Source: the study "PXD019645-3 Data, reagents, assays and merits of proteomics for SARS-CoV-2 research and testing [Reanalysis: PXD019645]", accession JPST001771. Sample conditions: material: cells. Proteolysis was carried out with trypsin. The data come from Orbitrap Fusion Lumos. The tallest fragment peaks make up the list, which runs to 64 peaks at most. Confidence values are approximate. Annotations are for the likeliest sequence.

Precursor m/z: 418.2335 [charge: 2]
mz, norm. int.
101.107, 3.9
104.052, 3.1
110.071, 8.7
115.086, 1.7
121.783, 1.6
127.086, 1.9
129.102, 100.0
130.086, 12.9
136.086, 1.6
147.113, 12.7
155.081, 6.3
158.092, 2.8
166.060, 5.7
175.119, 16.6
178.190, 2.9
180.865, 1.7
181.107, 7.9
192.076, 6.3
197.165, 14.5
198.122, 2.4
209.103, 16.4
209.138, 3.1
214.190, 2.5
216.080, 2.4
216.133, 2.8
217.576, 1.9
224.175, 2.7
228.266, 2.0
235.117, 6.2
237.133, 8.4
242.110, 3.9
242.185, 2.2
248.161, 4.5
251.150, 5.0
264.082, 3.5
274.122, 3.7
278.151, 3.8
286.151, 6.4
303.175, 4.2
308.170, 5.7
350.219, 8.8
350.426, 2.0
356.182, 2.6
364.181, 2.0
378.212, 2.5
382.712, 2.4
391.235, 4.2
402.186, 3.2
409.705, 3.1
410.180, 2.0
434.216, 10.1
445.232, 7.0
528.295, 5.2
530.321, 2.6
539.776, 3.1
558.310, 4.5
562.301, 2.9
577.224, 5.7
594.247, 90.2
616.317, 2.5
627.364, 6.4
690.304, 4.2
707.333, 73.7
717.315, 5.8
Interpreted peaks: y(1) +K at 147.11; y(2) +M at 278.15; y(3) +L at 391.24; y(4) +H at 528.30; y(5) +V at 627.36; y(6)²⁺ +H at 382.71; b(2) +AH at 209.10; b(3) +V at 308.17; b(4) +H at 445.23; b(5) +L at 558.31; y(1)-H2O at 129.10; y(1)-NH3 at 130.09; a(2) at 181.11; a(5) at 530.32; Imm-K at 101.11; Imm-M at 104.05; Imm-H at 110.07
Potential peptides:
  AHVHLMK [99%]
Intensity explained: 37% | Cleavages seen: 6 of 6 | Neutral mass: 834.452 Da | Residues the ladder does not order: none